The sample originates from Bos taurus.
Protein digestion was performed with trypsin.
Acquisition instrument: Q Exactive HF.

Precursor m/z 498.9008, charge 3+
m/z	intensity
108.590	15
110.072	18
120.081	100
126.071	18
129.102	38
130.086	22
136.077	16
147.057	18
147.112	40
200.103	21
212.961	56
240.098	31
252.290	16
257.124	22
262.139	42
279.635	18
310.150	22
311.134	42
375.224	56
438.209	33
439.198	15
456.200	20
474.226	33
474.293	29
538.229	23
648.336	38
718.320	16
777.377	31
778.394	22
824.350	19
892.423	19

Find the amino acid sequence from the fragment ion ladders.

Given a precursor m/z of 498.9008 and a charge of 3+, the neutral mass equals 1493.681 Da.

y ladder (C-terminus first), start = water + proton (19.018):
y1 147.112: +128.094 = K
y2 262.139: +115.027 = D
y3 375.224: +113.085 = L/I
y4 474.293: +99.069 = V
y5 648.336: +174.043 = C(+71.04)
y6 777.377: +129.041 = E
y7 892.423: +115.046 = D
From the last y ion to the intact peptide (MH+): 602.26 = an open gap

b ladder, read from the N-terminal end, beginning with a proton (1.007):
b2 257.124: +256.117 = a mass that would fit Q + Q
b ion 718.320: +461.196 = an open gap

From b 257.124, y 892.423 and the neutral mass: 346.15 = an open gap

So far the sequence reads [256.117 Da][346.15 Da]DEC[Propionamide]VLDK, with masses in place of the unread parts. L = Leu or Ile.

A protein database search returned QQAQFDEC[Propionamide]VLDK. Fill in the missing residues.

- QQ: calculated 256.117, observed 256.117
- AQF: calculated 346.164, observed 346.15
Peptide mass: 1493.682 Da (calculated).

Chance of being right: 99%
Fragment ions:
147.112: y1
262.139: y2
375.224: y3
474.293: y4
648.336: y5
777.377: y6
892.423: y7
257.124: b2
718.320: b6
129.102: y1-H2O
130.086: y1-NH3
240.098: b2-NH3
310.150: b3-H2O
311.134: b3-NH3
438.209: b4-H2O
439.198: b4-NH3
200.103: int. QA
120.081: Imm-F